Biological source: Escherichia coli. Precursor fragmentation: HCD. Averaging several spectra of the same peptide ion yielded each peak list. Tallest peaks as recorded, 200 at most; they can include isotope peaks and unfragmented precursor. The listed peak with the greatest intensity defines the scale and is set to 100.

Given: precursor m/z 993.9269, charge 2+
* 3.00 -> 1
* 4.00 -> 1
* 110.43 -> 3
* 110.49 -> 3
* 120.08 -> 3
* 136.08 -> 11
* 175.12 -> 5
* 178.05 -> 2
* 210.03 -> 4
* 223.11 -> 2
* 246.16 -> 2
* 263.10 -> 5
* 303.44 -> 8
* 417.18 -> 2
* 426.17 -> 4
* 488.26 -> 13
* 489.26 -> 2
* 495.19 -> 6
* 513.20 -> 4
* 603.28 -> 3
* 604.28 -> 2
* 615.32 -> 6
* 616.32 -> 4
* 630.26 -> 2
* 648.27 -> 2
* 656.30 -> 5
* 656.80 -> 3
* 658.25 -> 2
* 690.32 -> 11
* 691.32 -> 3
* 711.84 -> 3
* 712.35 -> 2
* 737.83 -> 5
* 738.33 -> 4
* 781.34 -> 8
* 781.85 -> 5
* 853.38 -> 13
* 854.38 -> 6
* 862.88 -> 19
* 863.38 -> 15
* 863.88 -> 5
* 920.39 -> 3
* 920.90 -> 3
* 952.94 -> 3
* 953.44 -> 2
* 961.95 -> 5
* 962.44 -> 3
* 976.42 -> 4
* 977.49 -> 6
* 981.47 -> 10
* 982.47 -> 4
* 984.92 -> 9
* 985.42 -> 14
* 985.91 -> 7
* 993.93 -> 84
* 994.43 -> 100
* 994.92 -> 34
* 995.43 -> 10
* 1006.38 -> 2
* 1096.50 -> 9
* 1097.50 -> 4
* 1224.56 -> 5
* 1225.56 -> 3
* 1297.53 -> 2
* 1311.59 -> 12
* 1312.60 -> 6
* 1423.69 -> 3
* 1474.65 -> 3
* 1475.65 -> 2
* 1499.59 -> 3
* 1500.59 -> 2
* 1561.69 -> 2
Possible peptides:
1) FDYSYSQDKYSDNQAR (prob. 99%)
Calculated monoisotopic mass: 1985.8391 Da
Order not shown by the fragments: N13-Q14
Fragment matches: p++ 13C 994.43; p++ 993.93; p++ 13C2 994.92; y14++ 862.88; y14++ 13C 863.38; p-NH3++ 985.42; y7 853.38; y4 488.26; y11 1311.59; y6 690.32; immonium Y 136.08; p++ 13C3 995.43; y8 981.47; p-H2O++ 984.92; y9 1096.50; y13++ 781.34; p-NH3++ 13C 985.91; b4-H2O 495.19; y11 13C 1312.60; y7 13C 854.38; y10 1224.56; b2 263.10; y12++ 737.83; y13++ 13C 781.85; y1 175.12; y11++ 656.30; y14++ 13C2 863.88; y8 13C 982.47; b4 513.20; y9 13C 1097.50; b3 426.17; y12++ 13C 738.33; y15++ 920.39; immonium F 120.08; y12 1474.65; y15++ 13C 920.90; b12 1499.59; y6 13C 691.32; y10 13C 1225.56; y11++ 13C 656.80; y5 603.28; y4 13C 489.26; b10 1297.53; y2 246.16; y13 1561.69; y12 13C 1475.65; y5 13C 604.28; b12 13C 1500.59; b8 1006.38; b5-H2O 658.25